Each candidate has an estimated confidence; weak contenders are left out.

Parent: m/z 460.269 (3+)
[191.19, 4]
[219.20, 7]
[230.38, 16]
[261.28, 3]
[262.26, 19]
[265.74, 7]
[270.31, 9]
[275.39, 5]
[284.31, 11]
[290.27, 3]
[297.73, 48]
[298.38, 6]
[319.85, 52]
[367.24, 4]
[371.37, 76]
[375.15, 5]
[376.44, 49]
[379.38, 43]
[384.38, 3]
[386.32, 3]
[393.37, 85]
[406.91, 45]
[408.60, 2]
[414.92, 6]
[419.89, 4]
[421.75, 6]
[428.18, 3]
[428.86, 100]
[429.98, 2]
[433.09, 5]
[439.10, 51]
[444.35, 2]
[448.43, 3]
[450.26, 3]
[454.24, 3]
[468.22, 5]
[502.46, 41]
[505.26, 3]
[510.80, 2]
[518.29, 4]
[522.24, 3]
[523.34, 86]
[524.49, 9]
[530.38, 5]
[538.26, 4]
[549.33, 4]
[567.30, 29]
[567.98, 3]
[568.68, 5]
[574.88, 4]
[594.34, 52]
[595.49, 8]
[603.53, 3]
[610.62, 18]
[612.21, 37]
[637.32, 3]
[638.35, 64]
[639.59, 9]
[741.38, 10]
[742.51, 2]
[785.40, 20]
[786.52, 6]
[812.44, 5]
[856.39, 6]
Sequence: [+229.1629]-HTVAFAM[+15.9949]K[+229.1629]
How sure: 99%
Formula: C57[13C]8H105N13[15N]2O15S
Calculated monoisotopic mass: 1377.7844 Da
Bond coverage: 7 of 7
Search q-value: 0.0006
Species: Paratrimastix pyriformis
Observed mass: 1377.785 Da
Residues whose order the peaks leave open: none
Interpreted peaks:
* 262.26 = y2(2+)
* 284.31 = b3(2+)
* 297.73 = y3(2+)
* 319.85 = b4(2+)
* 367.24 = b1
* 371.37 = y4(2+)
* 376.44 = y1
* 393.37 = b5(2+)
* 406.91 = y5(2+)
* 428.86 = b6(2+)
* 450.26 = b2-H2O
* 468.22 = b2
* 502.46 = b7(2+)
* 505.26 = y2-H2O
* 523.34 = y2
* 524.49 = y2 iso1
* 549.33 = b3-H2O
* 567.30 = b3
* 594.34 = y3
* 595.49 = y3 iso1
* 638.35 = b4
* 741.38 = y4
* 742.51 = y4 iso1
* 785.40 = b5
* 786.52 = b5 iso1
* 812.44 = y5
* 856.39 = b6

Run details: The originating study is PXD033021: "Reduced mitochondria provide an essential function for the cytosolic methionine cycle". This one is from Paratrimastix pyriformis. The sample: material: cells; tmt channels: differential centrifugation subcellular fractions (LOPIT). Protease for the digest: trypsin. Acquisition details: instrument Orbitrap Fusion, fragmentation CID. Fragments were measured at unit resolution, so match them within 0.5 m/z.